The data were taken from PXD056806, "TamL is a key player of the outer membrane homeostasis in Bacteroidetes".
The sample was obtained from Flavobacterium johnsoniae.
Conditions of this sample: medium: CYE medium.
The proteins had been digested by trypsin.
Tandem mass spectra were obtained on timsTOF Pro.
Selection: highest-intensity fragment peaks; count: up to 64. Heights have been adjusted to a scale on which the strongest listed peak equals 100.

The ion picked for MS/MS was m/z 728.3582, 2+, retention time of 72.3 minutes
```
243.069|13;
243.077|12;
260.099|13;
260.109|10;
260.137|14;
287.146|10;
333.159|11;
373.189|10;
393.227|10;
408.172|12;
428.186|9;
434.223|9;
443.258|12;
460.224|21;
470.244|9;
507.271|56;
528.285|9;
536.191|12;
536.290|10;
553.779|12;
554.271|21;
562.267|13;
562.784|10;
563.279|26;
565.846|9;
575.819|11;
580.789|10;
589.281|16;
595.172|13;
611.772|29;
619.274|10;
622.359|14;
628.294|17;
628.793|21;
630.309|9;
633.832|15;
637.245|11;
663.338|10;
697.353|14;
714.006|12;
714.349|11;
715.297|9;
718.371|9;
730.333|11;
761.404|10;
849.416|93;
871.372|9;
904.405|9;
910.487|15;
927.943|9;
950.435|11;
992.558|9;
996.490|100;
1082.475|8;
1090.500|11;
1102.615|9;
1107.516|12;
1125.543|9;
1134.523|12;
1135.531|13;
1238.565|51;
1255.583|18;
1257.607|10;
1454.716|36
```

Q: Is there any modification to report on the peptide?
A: No, none to report.

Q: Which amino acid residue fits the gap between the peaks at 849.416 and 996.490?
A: The peaks are 147.074 apart, matching phenylalanine (F) with residue mass 147.068.

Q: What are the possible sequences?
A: SIMQFNDINAFR [0.99]

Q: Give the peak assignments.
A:
996.490  y8
849.416  y7
507.271  y4
1238.565  y10-NH3
554.271  y9-NH3²⁺
628.793  y10²⁺ 13C
460.224  b4
1255.583  y10
628.294  y10²⁺
589.281  b5-H2O
1135.531  b10 13C
553.779  y9-H2O²⁺
1134.523  b10
1107.516  y9-NH3
333.159  internal NAF
373.189  internal IMQ
562.784  y9²⁺
393.227  y3
260.109  internal MQ

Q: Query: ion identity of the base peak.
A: The peak at m/z 996.490 is y8: the last 8 residues (FNDINAFR), charge 1+.

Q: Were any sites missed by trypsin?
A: Zero missed sites.

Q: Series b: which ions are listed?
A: b4 and b10.